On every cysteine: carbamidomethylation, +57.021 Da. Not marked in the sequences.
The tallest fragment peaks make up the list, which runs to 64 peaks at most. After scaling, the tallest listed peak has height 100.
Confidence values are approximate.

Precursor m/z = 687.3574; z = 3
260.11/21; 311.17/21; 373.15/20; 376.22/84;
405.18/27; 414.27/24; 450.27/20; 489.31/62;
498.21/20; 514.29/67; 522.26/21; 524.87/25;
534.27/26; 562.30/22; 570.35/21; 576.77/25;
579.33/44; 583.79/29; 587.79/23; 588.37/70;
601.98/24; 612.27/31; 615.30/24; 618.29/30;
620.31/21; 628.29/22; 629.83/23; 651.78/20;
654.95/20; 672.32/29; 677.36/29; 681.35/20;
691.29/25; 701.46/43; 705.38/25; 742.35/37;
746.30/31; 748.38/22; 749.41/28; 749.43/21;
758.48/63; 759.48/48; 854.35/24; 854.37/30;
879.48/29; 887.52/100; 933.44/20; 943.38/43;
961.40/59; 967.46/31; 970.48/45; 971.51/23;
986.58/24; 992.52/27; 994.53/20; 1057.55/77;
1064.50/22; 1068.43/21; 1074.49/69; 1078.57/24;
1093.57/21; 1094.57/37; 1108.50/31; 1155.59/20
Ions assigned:
311.17: b4-H2O+
376.22: y3+
489.31: y4+
588.37: y5+
672.32: b7+
681.35: p-H2O+++
701.46: y6+
758.48: y7+
887.52: y8+
943.38: b9-H2O+
961.40: b9+
986.58: y9+
1074.49: b10+
Best hit: LGGTIDDCELVEGLVLTQK (very strong)
PTMs: only the fixed ones | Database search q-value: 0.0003 | Precursor neutral mass: 2059.050 Da | Order not shown by the fragments: L1-D7, C8-E9, T17-K19

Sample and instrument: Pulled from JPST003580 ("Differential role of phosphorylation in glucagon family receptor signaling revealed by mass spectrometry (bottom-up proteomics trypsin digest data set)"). Sampled organism(s): Homo sapiens. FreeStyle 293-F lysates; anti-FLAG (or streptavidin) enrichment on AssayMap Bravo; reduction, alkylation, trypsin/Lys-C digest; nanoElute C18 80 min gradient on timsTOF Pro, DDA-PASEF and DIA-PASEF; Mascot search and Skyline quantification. Conditions of this sample: strain: FreeStyle 293-F; material: cells; treatment: biotinylated GCGR antagonist; dose: 1 µM; time: 10 min. Cleaved with trypsin.